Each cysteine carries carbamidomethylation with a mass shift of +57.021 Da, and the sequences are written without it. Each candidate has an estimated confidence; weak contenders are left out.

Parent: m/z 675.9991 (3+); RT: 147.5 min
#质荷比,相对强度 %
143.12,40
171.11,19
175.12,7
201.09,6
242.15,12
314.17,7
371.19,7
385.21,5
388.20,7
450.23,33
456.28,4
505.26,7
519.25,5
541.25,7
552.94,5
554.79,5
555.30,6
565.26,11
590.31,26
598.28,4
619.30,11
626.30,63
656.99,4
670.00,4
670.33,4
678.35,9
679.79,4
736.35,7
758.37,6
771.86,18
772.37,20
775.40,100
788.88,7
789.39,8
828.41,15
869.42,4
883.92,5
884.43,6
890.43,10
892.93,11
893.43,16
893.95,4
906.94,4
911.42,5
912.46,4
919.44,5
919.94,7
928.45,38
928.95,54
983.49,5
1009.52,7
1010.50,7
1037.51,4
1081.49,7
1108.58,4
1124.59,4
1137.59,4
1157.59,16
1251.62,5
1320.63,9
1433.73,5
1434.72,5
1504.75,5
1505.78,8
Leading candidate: not identified

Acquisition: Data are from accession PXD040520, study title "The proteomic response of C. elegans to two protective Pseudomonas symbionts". The specimen is from Caenorhabditis elegans. Sample details: material: whole body; genotype: wild type; treatment: Pseudomonas lurida MYb11; time: 12 h post L4 (young adult); medium: peptone-free medium plates. Proteolysis: trypsin. The fragmentation method was HCD, and the measurements were made on Orbitrap Fusion Lumos.